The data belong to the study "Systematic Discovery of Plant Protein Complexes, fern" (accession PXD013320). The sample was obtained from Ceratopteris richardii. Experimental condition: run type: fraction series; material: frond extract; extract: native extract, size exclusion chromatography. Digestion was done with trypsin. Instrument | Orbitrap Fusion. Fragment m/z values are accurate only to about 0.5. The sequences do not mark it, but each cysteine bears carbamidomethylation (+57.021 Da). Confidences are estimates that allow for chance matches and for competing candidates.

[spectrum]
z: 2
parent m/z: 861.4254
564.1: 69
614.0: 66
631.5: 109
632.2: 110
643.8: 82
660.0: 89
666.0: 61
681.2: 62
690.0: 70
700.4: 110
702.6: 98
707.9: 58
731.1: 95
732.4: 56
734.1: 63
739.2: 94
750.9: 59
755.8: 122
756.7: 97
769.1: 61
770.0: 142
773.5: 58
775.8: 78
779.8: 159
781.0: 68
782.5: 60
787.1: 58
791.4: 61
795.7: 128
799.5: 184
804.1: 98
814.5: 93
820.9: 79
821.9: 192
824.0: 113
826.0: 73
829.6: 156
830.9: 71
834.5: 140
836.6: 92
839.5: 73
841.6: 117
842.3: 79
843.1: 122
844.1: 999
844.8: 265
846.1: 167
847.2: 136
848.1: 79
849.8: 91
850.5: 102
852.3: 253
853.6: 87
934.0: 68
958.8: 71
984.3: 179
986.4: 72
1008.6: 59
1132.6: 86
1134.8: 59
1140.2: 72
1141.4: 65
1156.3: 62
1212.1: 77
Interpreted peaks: 631.5: y5, 826.0: y16 2+, 700.4: y6-H2O, 839.5: b10-H2O, 986.4: b11-H2O, 852.3: prec-H2O 2+
Best candidate: AIGPATAGAM[+15.9949]FSWAQAR
ID confidence: good
Formula: C76H116N22O22S
Theoretical neutral mass: 1720.8355 Da
Cleavages seen: 2 of 16
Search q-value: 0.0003
Neutral mass: 1720.836 Da
Residues the ladder does not order: I2-S12, W13-R17